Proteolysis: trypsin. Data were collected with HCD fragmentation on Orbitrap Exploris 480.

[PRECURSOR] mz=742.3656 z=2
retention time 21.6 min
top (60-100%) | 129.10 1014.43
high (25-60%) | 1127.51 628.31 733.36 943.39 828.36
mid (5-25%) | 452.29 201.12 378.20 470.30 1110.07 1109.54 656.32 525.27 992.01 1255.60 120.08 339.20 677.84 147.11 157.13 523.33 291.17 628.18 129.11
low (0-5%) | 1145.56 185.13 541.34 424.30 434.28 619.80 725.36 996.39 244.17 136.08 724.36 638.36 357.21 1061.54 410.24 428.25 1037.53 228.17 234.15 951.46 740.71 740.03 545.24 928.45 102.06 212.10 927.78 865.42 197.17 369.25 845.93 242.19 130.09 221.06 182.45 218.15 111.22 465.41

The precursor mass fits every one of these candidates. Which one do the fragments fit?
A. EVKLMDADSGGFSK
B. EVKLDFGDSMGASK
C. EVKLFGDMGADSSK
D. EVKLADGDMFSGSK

EVKLADGDMFSGSK (D).

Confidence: secure
Peak annotations:
102.06 a(1)
120.08 imm(F)
129.10 y(1)-H2O
130.09 y(1)-NH3
147.11 y(1)
157.13 internal LA-CO
185.13 internal LA
201.12 a(2)
228.17 internal VK
234.15 y(2)
242.19 internal KL
291.17 y(3)
339.20 b(3)-H2O
357.21 b(3)
378.20 y(4)
452.29 b(4)-H2O
470.30 b(4)
523.33 b(5)-H2O
525.27 y(5)
541.34 b(5)
545.24 b(10)-NH3++
619.80 y(12)-NH3++
628.31 y(12)++
638.36 b(6)-H2O
656.32 y(6)
677.84 y(13)++
733.36 p-H2O++
828.36 y(8)
943.39 y(9)
1014.43 y(10)
1127.51 y(11)
1255.60 y(12)